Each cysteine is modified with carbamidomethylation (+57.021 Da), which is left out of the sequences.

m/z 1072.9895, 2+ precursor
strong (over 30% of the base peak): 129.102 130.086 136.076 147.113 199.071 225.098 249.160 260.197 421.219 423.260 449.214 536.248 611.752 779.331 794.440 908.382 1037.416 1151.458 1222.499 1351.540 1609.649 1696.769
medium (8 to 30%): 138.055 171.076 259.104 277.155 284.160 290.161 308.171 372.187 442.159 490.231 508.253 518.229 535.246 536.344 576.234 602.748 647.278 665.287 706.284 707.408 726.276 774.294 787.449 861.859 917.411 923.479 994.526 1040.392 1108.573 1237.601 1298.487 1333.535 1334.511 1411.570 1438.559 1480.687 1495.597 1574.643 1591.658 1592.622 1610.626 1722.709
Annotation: 147.113 [y1], 260.197 [y2], 423.260 [y3], 536.344 [y4], 707.408 [y6], 794.440 [y7], 923.479 [y8], 994.526 [y9], 1108.573 [y10], 1237.601 [y11], 1480.687 [y13], 1696.769 [y15], 917.411 [y16^2], 199.071 [b2], 449.214 [b4], 536.248 [b5], 665.287 [b6], 779.331 [b7], 908.382 [b8], 1037.416 [b9], 1151.458 [b10], 576.234 [b10^2], 1222.499 [b11], 611.752 [b11^2], 1351.540 [b12], 1438.559 [b13], 1495.597 [b14], 1609.649 [b15], 1722.709 [b16], 861.859 [b16^2], 129.102 [y1-18], 130.086 [y1-17], 518.229 [b5-18], 647.278 [b6-18], 602.748 [b11-18^2], 1333.535 [b12-18], 1334.511 [b12-17], 1592.622 [b15-17], 171.076 [a2], 284.160 [a3], 421.219 [a4], 508.253 [a5], 225.098 [HS internal], 249.160 [IY-28 internal], 259.104 [SGN internal], 277.155 [IY internal], 308.171 [GIH internal], 372.187 [SGNI internal], 136.076 [Y immonium]
Potential peptides:
1) (+26)-DGIHSENEENAESGNIYIK: 80%
Measured neutral mass: 2143.964 Da

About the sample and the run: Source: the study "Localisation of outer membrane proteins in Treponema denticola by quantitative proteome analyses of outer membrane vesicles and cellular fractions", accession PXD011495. Organism of origin: Treponema denticola ATCC 35405. SDS-PAGE for 6 min, in-gel trypsin digestion, Orbitrap (Q Exactive) LC-MS/MS, label-free quantification with MaxQuant. Proteins were proteolysed with trypsin. Which instrument? Q Exactive.